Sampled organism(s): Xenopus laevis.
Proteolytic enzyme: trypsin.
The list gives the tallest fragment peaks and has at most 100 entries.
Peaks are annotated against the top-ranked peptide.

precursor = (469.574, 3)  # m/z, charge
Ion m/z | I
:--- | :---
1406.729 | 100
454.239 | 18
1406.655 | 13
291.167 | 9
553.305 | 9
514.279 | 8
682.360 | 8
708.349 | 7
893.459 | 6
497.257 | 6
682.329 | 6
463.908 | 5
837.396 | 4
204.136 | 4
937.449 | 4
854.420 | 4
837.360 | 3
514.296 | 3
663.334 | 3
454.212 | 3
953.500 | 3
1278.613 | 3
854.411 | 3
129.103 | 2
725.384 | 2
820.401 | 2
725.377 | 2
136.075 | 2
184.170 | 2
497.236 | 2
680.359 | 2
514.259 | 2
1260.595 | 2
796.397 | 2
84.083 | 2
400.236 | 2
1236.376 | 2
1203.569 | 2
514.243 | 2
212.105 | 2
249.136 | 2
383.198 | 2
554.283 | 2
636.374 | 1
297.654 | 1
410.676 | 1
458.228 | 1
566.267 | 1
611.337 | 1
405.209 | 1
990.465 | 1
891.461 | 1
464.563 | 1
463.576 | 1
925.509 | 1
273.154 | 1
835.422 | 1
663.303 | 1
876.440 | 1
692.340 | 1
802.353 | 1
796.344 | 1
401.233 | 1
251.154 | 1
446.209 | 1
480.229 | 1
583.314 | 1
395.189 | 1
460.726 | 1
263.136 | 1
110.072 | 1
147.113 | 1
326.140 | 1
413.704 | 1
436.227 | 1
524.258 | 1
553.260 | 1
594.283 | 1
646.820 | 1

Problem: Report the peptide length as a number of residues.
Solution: The peptide is 12 residues long.

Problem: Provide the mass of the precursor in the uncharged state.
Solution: The m/z less the proton mass (1.00728), all multiplied by 3, is 1405.700 Da.

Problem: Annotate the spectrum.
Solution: K-NH3 immonium (84.083), y1-H2O (129.103), Y immonium (136.075), y1 (147.113), y2 (204.136), b4-NH3++ (249.136), y3-H2O (273.154), y3 (291.167), b5-NH3++ (297.654), b3-NH3 (383.198), b3 (400.236), y4-H2O (436.227), y4 (454.239), precursor-H2O+++ (463.576), precursor-NH3+++ (463.908), b4-NH3 (497.257), b4 (514.279), y10-NH3++ (553.260), y5 (553.305), b5-NH3 (594.283), b5 (611.337), y6 (682.329), b6-NH3 (708.349), b6 (725.377), y7 (796.397), b7-NH3 (837.396), b7 (854.411), y8-NH3 (876.440), y8 (893.459), b8 (953.500), y9-NH3 (990.465), b10 (1203.569), b11 (1260.595), y11 (1278.613), precursor (1406.729)

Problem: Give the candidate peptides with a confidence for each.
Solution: KRDNPNEVYSGK
Assignment confidence: 99%

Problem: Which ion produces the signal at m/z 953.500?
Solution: The annotation at m/z 953.500 is b8, which stands for the first 8 residues (KRDNPNEV), charge 1+.

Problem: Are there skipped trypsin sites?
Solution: 2, C-terminal to K1 and R2.

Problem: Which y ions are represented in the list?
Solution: y1, y2, y3, y4, y5, y6, y7, y8 and y11.